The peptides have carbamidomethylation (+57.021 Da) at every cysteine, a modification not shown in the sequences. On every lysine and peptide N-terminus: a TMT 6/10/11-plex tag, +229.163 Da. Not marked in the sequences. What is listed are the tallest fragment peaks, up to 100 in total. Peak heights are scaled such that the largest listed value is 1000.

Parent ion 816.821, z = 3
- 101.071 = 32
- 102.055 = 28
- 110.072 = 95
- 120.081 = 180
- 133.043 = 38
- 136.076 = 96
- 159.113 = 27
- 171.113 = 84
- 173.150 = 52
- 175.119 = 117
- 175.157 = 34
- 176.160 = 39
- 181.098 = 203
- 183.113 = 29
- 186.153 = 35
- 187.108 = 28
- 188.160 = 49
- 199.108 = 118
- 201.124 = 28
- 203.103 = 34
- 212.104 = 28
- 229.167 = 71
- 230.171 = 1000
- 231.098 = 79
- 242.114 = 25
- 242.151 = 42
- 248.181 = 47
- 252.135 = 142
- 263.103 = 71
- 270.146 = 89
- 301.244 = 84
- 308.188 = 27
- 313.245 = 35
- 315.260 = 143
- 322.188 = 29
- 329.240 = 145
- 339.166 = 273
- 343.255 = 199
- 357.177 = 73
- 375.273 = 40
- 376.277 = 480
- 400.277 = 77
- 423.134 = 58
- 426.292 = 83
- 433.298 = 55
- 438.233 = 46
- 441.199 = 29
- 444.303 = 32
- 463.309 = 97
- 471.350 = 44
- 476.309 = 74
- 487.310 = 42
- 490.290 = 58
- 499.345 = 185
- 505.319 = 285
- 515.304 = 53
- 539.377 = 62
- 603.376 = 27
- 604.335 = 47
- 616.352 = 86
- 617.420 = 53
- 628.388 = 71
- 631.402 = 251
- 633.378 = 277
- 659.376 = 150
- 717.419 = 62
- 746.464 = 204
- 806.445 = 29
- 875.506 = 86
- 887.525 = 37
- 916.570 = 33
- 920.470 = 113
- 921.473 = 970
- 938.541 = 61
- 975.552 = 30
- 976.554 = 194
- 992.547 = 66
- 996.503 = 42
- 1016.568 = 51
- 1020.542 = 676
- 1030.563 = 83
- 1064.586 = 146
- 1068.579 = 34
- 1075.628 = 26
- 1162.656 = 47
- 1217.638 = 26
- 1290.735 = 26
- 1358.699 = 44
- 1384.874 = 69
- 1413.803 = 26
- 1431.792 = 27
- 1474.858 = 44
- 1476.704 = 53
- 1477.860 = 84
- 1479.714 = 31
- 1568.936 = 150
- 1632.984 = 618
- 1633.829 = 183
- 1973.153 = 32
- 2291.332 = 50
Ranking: {"VFPNQVLKPFLEDSK": 0.90}
Molecular formula: C107[13C]12H189N22[15N]3O29; Share of listed intensity explained: 21%; Bond coverage: 5 of 14; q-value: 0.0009; From protein: Large ribosomal subunit protein uL10m (MRPL10, Q7Z7H8); Organism: Homo sapiens; Observed mass: 2447.441 Da
Identified fragments: immonium Q (101.071); immonium E (102.055); immonium F (120.081); tag ion (230.171); a_1 (301.244); b_1 (329.240); y_1 (376.277); y_2 (463.309); b_2 (476.309); y_7 (1064.586); b_8 (1384.874); y_13 (1973.153)

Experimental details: The sample under study is from Homo sapiens. Sample details: strain: iPSC line with NKX2-1 GFP and SFTPC tdTomato reporters; material: iPSC-derived alveolar epithelial type 2 cells; genotype: doxycycline-inducible KRAS G12D in AAVS1; extract: whole proteome; tmt mix: doxycycline vs vehicle. The sample was digested using trypsin. Spectra were acquired on Q Exactive HF-X. Multiply charged fragments may be listed at their singly charged m/z, since the data were charge-deconvoluted.